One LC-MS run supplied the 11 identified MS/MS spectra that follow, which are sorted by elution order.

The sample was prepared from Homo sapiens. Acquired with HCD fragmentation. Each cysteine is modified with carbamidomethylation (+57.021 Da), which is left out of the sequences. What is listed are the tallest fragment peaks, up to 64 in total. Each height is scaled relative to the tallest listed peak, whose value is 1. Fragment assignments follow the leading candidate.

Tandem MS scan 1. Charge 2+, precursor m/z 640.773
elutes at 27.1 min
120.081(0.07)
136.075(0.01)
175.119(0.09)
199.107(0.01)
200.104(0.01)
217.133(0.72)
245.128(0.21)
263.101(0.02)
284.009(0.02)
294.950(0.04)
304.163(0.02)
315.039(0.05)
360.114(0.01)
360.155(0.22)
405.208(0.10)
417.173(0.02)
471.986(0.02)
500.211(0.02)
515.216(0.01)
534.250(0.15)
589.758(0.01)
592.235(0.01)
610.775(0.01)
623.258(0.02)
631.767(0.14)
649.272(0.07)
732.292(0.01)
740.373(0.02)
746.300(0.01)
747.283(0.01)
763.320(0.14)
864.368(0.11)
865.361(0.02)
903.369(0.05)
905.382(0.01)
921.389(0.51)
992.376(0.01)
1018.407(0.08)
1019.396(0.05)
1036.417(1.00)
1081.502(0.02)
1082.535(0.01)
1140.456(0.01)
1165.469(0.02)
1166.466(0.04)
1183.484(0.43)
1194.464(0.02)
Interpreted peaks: y9 1036.417; a2 217.133; y8 921.389; y10 1183.484; b3 360.155; b2 245.128; y4 534.250; precursor-H2O++ 631.767; y6 763.320; y7 864.368; y3 405.208; y1 175.119; y9-H2O 1018.407; y5 649.272; Imm-F 120.081; y9-NH3 1019.396; y10-NH3 1166.466; b4 417.173; b5-H2O 500.211; int(FD) 263.101; y10-H2O 1165.469; y2 304.163; y6-NH3 746.300
Peptide: PFDGTNDETER
How sure: very high
Competing matches: nothing close
Mods: none
Intensity explained: 91%
Source protein: RWD domain-containing protein 2B (RWDD2B, P57060)

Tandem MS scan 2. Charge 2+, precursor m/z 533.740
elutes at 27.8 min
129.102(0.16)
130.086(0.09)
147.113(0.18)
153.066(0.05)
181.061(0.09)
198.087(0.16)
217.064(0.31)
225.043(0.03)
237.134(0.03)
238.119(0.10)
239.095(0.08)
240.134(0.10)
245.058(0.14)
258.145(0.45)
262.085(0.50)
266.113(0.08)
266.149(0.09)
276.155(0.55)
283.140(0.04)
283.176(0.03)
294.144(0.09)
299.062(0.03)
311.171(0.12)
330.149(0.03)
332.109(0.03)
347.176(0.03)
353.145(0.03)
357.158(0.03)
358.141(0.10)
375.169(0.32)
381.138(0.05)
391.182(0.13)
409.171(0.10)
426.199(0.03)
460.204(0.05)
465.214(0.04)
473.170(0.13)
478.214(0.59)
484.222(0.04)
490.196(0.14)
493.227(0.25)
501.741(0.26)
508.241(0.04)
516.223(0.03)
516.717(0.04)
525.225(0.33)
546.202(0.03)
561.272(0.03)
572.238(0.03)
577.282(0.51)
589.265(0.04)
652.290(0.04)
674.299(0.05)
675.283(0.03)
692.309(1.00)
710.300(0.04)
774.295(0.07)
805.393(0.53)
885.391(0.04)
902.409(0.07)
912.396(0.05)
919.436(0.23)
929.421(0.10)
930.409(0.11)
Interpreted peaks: y6 692.309; y4 478.214; y2 276.155; y7 805.393; y5 577.282; b2 262.085; y2-H2O 258.145; precursor-NH3++ 525.225; b3 375.169; precursor-CH4SO++ 501.741; y8 919.436; y1 147.113; y1-H2O 129.102; b2-CH4SO 198.087; b2-NH3 245.058; b4 490.196; b4-NH3 473.170; y3 391.182; b3-CH4SO 311.171; b3-NH3 358.141; y1-NH3 130.086; y8-NH3 902.409; b7-NH3 774.295; y4-H2O 460.204; y6-H2O 674.299; b5 589.265; int(SDE) 332.109; b5-NH3 572.238; b4-CH4SO 426.199; b3-H2O 357.158; a5 561.272; y6-NH3 675.283; a3 347.176
Peptide: M(ox)NLDVSDEK
How sure: very high
Competing matches: nothing close
Mods: oxidation on M1
Intensity explained: 76%
Source protein: RWD domain-containing protein 2B (RWDD2B, P57060)

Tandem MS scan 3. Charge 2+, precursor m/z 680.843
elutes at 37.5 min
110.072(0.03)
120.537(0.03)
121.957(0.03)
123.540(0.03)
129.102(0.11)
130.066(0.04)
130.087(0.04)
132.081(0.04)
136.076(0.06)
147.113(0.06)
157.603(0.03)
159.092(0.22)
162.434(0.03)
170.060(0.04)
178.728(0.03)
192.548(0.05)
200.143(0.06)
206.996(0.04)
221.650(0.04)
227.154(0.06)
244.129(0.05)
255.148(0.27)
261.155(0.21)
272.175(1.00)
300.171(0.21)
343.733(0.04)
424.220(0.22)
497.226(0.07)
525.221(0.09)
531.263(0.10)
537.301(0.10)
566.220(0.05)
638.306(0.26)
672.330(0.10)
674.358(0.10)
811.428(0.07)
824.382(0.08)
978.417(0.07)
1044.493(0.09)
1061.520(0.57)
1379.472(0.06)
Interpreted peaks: a2 272.175; y8 1061.520; y3 424.220; Imm-W 159.092; b2 300.171; y2 261.155; y1-H2O 129.102; precursor-NH3++ 672.330; y4 537.301; y8++ 531.263; y5 674.358; int(YSHH) 525.221; y8-NH3 1044.493; b6 824.382; y6 811.428; y1 147.113; Imm-Y 136.076; y2-NH3 244.129; y1-NH3 130.087; Imm-H 110.072
Peptide: WIYSHHIYNK
How sure: very high
Competing matches: nothing close
Mods: none
Intensity explained: 72%
Source protein: RWD domain-containing protein 2B (RWDD2B, P57060)

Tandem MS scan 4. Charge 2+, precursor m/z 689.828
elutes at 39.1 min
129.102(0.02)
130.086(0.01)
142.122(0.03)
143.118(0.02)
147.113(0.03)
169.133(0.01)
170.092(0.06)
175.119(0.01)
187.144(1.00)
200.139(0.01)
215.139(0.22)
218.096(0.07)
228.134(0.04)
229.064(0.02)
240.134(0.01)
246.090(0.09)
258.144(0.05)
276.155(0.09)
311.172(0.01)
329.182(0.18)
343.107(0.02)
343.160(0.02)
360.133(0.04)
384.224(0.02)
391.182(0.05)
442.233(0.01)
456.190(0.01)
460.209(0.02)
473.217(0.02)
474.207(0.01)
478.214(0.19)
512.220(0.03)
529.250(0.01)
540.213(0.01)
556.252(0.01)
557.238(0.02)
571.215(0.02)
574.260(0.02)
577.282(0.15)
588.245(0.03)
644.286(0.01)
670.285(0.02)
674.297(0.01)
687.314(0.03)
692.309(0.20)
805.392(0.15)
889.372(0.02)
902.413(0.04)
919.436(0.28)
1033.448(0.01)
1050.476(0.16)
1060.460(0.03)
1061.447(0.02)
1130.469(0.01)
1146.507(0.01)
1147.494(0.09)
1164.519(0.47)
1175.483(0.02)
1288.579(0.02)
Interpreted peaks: a2 187.144; y10 1164.519; y8 919.436; b2 215.139; y6 692.309; y4 478.214; b3 329.182; y9 1050.476; y7 805.392; y5 577.282; y2 276.155; y10-NH3 1147.494; int(NM) 246.090; int(NM-CO) 218.096; y2-H2O 258.144; y3 391.182; y8-NH3 902.413; int(IN) 228.134; int(NMN) 360.133; y1 147.113; int(NLD) 343.160; int(INMN) 473.217; y1-H2O 129.102; b5 574.260; b5-NH3 557.238; y10-H2O 1146.507; b3-H2O 311.172; int(NLDV) 442.233; y6-H2O 674.297; y1-NH3 130.086; b5-H2O 556.252; int(IN-CO) 200.139; y9-NH3 1033.448
Peptide: TINMNLDVSDEK
How sure: very high
Competing matches: nothing close
Mods: none
Intensity explained: 88%
Source protein: RWD domain-containing protein 2B (RWDD2B, P57060)

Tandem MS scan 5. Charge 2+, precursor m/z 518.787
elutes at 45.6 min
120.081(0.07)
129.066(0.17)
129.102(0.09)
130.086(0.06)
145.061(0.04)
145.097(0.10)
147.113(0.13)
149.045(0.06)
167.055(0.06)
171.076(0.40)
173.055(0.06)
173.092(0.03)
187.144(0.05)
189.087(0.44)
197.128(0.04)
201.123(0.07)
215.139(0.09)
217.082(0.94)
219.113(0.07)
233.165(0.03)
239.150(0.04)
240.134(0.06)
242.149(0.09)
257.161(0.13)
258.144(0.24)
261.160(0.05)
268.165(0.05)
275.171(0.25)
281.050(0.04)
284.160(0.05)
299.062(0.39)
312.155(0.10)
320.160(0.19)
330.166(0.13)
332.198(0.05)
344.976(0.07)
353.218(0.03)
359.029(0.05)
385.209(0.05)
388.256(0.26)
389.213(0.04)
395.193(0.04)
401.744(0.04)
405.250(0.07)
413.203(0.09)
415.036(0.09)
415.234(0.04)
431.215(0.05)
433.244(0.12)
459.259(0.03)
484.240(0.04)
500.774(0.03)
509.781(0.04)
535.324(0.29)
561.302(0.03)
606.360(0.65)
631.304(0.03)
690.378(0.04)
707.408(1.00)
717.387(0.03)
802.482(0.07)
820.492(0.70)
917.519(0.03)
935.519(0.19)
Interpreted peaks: y6 707.408; b2 217.082; y7 820.492; y5 606.360; a2 189.087; y4 535.324; y3 388.256; y2 275.171; y2-NH3 258.144; int(TAF) 320.160; y8 935.519; y1 147.113; b3 330.166; y2-H2O 257.161; int(LTAF) 433.244; b3-H2O 312.155; int(TA-CO) 145.097; int(LT) 215.139; b4-H2O 413.203; y1-H2O 129.102; int(LQ) 242.149; y7-H2O 802.482; Imm-F 120.081; int(AF) 219.113; y1-NH3 130.086; b4 431.215; int(AFL) 332.198; int(LT-CO) 187.144; y4++ 268.165; int(FL) 261.160; y6-NH3 690.378; int(LT-H2O) 197.128; y7-H2O++ 401.744; b5-H2O 484.240; precursor-H2O++ 509.781; int(TA) 173.092; y8-H2O++ 459.259; b6-H2O 631.304; int(FL-CO) 233.165
Peptide: TDLTAFLQK
How sure: very high
Competing matches: nothing close
Mods: none
Intensity explained: 77%
Source protein: RWD domain-containing protein 2B (RWDD2B, P57060)

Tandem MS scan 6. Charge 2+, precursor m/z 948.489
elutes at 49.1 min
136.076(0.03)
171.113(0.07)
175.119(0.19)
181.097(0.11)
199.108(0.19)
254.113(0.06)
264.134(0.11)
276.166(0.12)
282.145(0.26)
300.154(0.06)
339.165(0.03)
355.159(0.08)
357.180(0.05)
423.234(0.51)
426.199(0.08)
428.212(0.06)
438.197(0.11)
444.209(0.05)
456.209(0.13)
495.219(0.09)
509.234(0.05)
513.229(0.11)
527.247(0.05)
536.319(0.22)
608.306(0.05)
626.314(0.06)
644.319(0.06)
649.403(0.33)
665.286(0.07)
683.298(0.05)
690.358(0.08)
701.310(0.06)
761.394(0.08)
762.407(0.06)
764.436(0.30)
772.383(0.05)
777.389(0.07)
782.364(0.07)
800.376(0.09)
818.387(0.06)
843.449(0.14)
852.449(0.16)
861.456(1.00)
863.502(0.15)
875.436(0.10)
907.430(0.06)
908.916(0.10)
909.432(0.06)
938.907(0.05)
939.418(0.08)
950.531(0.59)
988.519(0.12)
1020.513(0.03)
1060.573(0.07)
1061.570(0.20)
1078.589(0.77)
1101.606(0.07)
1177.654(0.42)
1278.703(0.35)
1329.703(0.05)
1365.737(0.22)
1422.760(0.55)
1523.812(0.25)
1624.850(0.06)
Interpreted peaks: y16++ 861.456; y9 1078.589; y8 950.531; y13 1422.760; y3 423.234; y10 1177.654; y11 1278.703; y5 649.403; y6 764.436; int(PTT-H2O) 282.145; y14 1523.812; y4 536.319; y12 1365.737; y9-NH3 1061.570; int(PT) 199.108; y1 175.119; y16-H2O++ 852.449; y7 863.502; b5-H2O 456.209; y2 276.166; int(PT-H2O) 181.097; b6-H2O 513.229; b9-H2O 800.376; b4-H2O 355.159; y9-H2O 1060.573; int(PT-CO) 171.113; b3-H2O 254.113; b9 818.387; b8-H2O 701.310; int(PTT) 300.154; y15 1624.850; y14++ 762.407; int(PTTGS) 444.209
Peptide: SSPTTGSTVQSVDLIFTR
How sure: very high
Competing matches: nothing close
Mods: none
Intensity explained: 78%
Source protein: RWD domain-containing protein 2B (RWDD2B, P57060)

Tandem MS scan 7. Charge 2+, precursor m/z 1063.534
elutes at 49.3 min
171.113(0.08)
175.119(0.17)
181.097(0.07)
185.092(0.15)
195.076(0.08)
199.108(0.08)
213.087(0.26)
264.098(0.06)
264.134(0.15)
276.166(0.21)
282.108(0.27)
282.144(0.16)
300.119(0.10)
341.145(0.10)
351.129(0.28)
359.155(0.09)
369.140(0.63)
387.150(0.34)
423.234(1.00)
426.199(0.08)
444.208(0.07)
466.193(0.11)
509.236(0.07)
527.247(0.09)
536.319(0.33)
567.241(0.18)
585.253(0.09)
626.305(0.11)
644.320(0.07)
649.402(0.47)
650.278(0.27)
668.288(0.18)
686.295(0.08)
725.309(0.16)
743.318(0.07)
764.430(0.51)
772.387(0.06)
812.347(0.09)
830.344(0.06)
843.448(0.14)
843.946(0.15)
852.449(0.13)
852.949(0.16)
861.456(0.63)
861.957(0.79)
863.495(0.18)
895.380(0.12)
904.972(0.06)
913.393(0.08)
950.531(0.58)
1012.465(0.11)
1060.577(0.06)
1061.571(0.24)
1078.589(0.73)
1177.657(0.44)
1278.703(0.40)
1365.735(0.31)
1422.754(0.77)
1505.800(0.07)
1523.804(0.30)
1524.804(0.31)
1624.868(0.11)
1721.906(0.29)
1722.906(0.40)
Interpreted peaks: y3 423.234; y16++ M+1 861.957; y13 1422.754; y9 1078.589; y16++ 861.456; y8 950.531; y6 764.430; y5 649.402; y10 1177.657; y11 1278.703; y16 M+1 1722.906; b4-H2O 387.150; y4 536.319; y14 M+1 1524.804; y12 1365.735; y14 1523.804; y16 1721.906; b2-H2O 213.087; y9-NH3 1061.571; y2 276.166; y7 863.495; y1 175.119; y16-NH3++ 852.949; int(SP) 185.092; y16-H2O++ 852.449; b3-H2O 300.119; int(SSSP) 359.155; b6-H2O 585.253; int(PT-CO) 171.113; int(PT) 199.108; b7-H2O 686.295; int(PTTGS) 444.208; b8-H2O 743.318; int(PT-H2O) 181.097; y14-H2O 1505.800; y9-H2O 1060.577; b9-H2O 830.344; y17++ 904.972
Peptide: (ac)-TSSSPTTGSTVQSVDLIFTR
How sure: very high
Competing matches: nothing close
Mods: acetylation on the N-terminus
Intensity explained: 74%
Source protein: RWD domain-containing protein 2B (RWDD2B, P57060)

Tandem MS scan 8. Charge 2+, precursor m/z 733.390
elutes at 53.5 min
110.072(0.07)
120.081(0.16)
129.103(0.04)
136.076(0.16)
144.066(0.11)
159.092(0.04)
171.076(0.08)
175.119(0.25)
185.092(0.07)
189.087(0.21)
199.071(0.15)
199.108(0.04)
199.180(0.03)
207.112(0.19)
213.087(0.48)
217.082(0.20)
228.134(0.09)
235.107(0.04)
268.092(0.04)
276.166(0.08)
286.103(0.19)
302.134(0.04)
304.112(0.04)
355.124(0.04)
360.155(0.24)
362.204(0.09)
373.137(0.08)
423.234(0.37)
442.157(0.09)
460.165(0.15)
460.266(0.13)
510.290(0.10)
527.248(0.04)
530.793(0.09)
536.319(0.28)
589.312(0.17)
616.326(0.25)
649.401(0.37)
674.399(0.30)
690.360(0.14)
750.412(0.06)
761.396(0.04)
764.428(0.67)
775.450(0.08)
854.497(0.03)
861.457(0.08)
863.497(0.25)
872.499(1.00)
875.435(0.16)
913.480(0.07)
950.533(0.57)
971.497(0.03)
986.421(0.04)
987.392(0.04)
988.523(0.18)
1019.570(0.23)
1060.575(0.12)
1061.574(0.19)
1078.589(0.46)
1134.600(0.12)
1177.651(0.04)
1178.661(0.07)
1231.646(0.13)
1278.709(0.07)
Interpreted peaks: y6 764.428; y8 950.533; y9 1078.589; y3 423.234; y5 649.401; y4 536.319; y1 175.119; y7 863.497; Imm-F 120.081; y9-H2O 1060.575; y9-H2O++ 530.793; y2 276.166; y11 1278.709; int(SVD) 302.134; y10 1177.651
Peptide: (carb)-GSTVQSVDLIFTR
How sure: high
Competing matches: nothing close
Mods: carbamylation on the N-terminus
Intensity explained: 36%
Source protein: RWD domain-containing protein 2B (RWDD2B, P57060)

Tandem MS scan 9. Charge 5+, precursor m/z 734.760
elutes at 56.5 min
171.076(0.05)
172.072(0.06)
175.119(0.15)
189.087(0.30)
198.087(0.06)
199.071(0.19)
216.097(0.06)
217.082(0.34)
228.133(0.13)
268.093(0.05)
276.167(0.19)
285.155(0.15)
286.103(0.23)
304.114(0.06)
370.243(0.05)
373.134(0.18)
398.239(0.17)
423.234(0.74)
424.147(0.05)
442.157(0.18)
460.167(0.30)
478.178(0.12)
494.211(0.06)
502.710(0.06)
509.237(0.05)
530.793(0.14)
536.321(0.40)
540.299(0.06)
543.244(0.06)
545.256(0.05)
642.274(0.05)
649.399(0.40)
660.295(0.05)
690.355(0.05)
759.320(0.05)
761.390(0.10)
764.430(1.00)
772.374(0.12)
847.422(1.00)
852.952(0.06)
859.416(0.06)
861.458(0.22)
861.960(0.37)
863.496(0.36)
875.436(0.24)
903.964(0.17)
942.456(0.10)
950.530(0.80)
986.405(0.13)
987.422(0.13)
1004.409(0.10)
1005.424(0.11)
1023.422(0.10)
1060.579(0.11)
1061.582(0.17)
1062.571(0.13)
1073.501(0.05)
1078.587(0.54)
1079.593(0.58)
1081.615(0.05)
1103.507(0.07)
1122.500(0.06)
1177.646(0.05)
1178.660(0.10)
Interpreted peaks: y6 764.430; y8 950.530; y3 423.234; y9 M+1 1079.593; y9 1078.587; y4 536.321; y5 649.399; y16++ M+1 861.960; y7 863.496; int(DT) 217.082; int(TS) 189.087; int(DTS-H2O) 286.103; y16++ 861.458; int(DT-H2O) 199.071; y2 276.167; y1 175.119; y9-H2O++ 530.793; int(VQ) 228.133; y9-H2O 1060.579; y16-NH3++ 852.952; int(QS-H2O) 198.087; int(DTS) 304.114; int(QS) 216.097; y10 1177.646; int(TS-H2O) 171.076; int(PTTGST) 545.256
Peptide: (carb)-WVREHASGYVSRDTSSSPTTGSTVQSVDLIFTR
How sure: high
Competing matches: nothing close
Mods: carbamylation on the N-terminus
Intensity explained: 61%
Source protein: RWD domain-containing protein 2B (RWDD2B, P57060)

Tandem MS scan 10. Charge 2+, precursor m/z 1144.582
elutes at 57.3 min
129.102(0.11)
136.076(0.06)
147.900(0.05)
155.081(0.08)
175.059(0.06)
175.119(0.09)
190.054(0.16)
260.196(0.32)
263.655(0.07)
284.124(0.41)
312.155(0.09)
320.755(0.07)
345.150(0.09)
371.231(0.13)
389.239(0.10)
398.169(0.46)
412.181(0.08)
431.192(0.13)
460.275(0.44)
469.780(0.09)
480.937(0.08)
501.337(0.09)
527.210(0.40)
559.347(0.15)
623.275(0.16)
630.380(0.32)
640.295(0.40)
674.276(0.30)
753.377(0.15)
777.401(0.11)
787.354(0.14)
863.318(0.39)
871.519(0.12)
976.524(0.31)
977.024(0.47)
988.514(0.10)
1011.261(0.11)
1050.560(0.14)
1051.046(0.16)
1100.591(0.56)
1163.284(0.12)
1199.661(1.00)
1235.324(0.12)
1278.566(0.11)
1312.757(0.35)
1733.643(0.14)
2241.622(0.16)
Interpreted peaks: y11 1199.661; y10 1100.591; y18++ M+1 977.024; int(PGEN) 398.169; y4 460.275; int(PGE) 284.124; int(PGENEL) 640.295; int(PGENE) 527.210; b7 863.318; y12 1312.757; y6 630.380; y2 260.196; y18++ 976.524; b1 190.054; y5 559.347; int(FPGE) 431.192; y3-H2O 371.231; y8 871.519; y1-H2O 129.102; y3 389.239; int(PG) 155.081
Peptide: (ac)-M(ox)FPGENELIVNDQLAVAELK
How sure: very high
Competing matches: nothing close
Mods: acetylation on the N-terminus and oxidation on M1
Intensity explained: 70%
Source protein: RWD domain-containing protein 2B (RWDD2B, P57060)

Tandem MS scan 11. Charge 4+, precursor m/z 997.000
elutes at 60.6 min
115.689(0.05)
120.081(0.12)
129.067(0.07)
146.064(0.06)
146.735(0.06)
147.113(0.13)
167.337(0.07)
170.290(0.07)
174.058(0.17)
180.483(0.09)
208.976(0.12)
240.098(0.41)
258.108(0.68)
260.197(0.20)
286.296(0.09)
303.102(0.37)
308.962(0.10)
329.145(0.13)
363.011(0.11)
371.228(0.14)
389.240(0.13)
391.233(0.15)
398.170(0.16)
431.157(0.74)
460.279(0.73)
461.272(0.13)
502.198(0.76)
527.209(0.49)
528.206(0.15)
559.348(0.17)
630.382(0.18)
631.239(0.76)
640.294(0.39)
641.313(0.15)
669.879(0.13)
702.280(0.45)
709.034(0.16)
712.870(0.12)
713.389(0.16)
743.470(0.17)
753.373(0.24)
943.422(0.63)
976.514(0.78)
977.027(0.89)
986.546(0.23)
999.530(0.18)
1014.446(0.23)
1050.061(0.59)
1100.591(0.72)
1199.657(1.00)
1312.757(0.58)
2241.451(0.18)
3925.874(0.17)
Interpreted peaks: y11 1199.657; y18++ 976.514; b4 502.198; b5 631.239; b3 431.157; y4 460.279; y10 1100.591; int(EQ) 258.108; b8 943.422; y19++ 1050.061; y12 1312.757; int(PGENE) 527.209; b6 702.280; int(EQ-H2O) 240.098; int(PGENEL) 640.294; b2 303.102; y9 986.546; b9 1014.446; y2 260.197; y6 630.382; y5 559.348; y7 743.470; b1 174.058; y3-H2O 371.228; y3 389.240; int(EQA) 329.145; y1 147.113; Imm-F 120.081; a1 146.064
Peptide: (ac)-MEQAEAQLAELDLLASMFPGENELIVNDQLAVAELK
How sure: very high
Competing matches: nothing close
Mods: acetylation on the N-terminus
Intensity explained: 76%
Source protein: RWD domain-containing protein 2B (RWDD2B, P57060)